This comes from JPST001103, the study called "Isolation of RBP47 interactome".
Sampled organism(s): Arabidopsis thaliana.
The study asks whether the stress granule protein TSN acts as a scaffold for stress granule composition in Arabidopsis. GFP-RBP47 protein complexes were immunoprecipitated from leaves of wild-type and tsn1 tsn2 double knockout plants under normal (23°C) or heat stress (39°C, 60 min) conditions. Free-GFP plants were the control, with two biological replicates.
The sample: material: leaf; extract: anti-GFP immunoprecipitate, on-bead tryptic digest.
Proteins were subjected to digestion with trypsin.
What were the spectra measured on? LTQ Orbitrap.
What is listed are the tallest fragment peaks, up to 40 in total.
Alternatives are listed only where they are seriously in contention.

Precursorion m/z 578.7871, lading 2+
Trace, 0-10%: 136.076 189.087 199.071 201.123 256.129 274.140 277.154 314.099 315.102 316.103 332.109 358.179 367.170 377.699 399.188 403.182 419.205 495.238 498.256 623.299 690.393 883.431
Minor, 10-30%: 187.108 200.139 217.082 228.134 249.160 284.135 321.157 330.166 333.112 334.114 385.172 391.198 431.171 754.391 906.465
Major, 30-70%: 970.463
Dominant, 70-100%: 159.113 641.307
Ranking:
1) SVSELPIM(ox)HQ - 99%
Mods: oxidation on M8 | Formula: C49H81N13O17S | Precursor mass error: +0.2 ppm | Bonds covered: 6 of 9 | Neutral mass: 1155.560 Da | Order not fixed by the main ion series: S1-V2, P6-I7, H9-Q10
Annotation: 284.135 (y(2)), 431.171 (y(3)), 641.307 (y(5)), 321.157 (y(5)++), 754.391 (y(6)), 377.699 (y(6)++), 883.431 (y(7)), 970.463 (y(8)), 187.108 (b(2)), 274.140 (b(3)), 403.182 (b(4)), 367.170 (y(3)-CH4SO), 690.393 (y(6)-CH4SO), 906.465 (y(8)-CH4SO), 256.129 (b(3)-H2O), 385.172 (b(4)-H2O), 498.256 (b(5)-H2O), 159.113 (a(2)), 189.087 (int(SE-CO)), 199.071 (int(SE-H2O)), 217.082 (int(SE)), 330.166 (int(SEL)), 358.179 (int(PIM(ox))), 495.238 (int(PIM(ox)H))